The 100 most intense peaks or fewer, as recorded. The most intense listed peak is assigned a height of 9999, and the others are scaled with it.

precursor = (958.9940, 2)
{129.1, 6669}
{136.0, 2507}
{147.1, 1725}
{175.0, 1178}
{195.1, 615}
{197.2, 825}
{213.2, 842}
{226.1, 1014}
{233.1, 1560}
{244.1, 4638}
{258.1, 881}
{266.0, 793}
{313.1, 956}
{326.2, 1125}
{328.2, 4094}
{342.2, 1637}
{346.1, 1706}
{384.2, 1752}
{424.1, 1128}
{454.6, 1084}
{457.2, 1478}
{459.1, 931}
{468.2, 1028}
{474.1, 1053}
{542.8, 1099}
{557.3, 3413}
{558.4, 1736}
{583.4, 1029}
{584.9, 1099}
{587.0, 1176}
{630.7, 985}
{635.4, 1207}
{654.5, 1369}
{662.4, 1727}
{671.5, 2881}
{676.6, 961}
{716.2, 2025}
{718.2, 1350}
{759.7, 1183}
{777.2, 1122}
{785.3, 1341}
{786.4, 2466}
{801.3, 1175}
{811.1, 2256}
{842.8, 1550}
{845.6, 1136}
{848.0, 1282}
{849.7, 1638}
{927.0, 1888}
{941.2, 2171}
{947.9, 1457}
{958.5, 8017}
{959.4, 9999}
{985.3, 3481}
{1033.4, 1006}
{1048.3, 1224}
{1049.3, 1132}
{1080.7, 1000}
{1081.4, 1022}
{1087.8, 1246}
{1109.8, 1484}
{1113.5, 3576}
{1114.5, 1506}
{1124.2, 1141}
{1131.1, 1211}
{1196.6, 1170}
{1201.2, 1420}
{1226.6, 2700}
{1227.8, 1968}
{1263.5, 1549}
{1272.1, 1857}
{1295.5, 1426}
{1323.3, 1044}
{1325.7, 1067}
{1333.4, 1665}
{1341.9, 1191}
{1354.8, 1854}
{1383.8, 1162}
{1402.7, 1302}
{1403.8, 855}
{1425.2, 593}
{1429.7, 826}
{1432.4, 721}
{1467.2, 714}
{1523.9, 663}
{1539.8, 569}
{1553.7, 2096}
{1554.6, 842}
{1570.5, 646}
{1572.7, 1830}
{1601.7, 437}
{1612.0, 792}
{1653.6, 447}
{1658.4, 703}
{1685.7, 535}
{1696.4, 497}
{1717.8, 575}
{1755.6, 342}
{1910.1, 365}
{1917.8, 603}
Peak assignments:
| m/z | ion |
|---|---|
| 233.1 | y2 |
| 346.1 | y3 |
| 313.1 | b3 |
| 384.2 | b4 |
| 583.4 | b6 |
| 785.3 | b8 |
| 985.3 | b10 |
| 1113.5 | b11 |
| 557.3 | b11(2+) |
| 1226.6 | b12 |
| 671.5 | b13(2+) |
| 328.2 | y3-H2O |
| 1553.7 | b15-H2O |
| 786.4 | y7-H2O or b15(2+) |
| 1114.5 | b11 M+1 |
| 1227.8 | b12 M+1 |
Potential peptides:
#1 KIAAQADSAEQIDETILT, very high
Precursor mass error: -0.2 ppm
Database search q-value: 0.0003
Protein match: EIF-2-alpha kinase activator GCN1-like (gcn1.S, A0A8J0UA78)
Residues: 2651-2668

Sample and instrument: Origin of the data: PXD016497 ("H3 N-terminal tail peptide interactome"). Biological source: Xenopus laevis. Recorded for this sample: material: egg extract; extract: biotinylated H3.3 N-terminal tail peptide pull-down, streptavidin beads. Proteins were digested with trypsin. The mass spectrometer used was Orbitrap Fusion, with HCD as the fragmentation method. Low-resolution MS/MS; allow 0.5 m/z on fragment masses.